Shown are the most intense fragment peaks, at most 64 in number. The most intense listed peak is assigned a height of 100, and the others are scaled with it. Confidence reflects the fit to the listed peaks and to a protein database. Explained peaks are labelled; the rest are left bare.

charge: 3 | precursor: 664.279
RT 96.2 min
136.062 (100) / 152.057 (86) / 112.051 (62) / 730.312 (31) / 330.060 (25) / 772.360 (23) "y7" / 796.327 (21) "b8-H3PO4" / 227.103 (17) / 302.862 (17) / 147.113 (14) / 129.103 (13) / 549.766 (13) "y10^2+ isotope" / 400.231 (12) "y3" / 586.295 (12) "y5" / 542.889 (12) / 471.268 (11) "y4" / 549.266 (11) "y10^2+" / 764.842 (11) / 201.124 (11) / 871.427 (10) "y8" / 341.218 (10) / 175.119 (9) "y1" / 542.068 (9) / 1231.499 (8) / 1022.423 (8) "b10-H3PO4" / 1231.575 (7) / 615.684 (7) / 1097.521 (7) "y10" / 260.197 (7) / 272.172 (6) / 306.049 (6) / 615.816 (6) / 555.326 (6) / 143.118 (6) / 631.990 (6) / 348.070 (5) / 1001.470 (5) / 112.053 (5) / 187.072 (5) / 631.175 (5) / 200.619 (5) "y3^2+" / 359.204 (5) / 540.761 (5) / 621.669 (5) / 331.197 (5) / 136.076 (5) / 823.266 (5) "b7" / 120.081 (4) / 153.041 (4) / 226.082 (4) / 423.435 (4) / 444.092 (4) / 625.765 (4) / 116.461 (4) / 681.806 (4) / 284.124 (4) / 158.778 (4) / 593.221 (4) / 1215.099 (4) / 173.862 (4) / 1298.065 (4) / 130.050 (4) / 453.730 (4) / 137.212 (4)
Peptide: GS[Phospho]PGEEWAPEVGEDAPQR
ID confidence: 0.90
Also possible: -
PTMs: phosphorylation on S2; Cleavages seen: 8 of 17; Protein's organism: Homo sapiens; Precursor neutral mass: 1989.815 Da

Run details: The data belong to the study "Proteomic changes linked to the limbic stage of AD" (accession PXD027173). Sample: Homo sapiens. Recorded for this sample: material: brain tissue, entorhinal cortex; clinical group: Alzheimer's disease (Braak stage III-IV); extract: Fe(III)-IMAC phosphopeptide enrichment. The proteins underwent trypsin digestion. The spectra come from Q Exactive HF, and fragmentation was by HCD.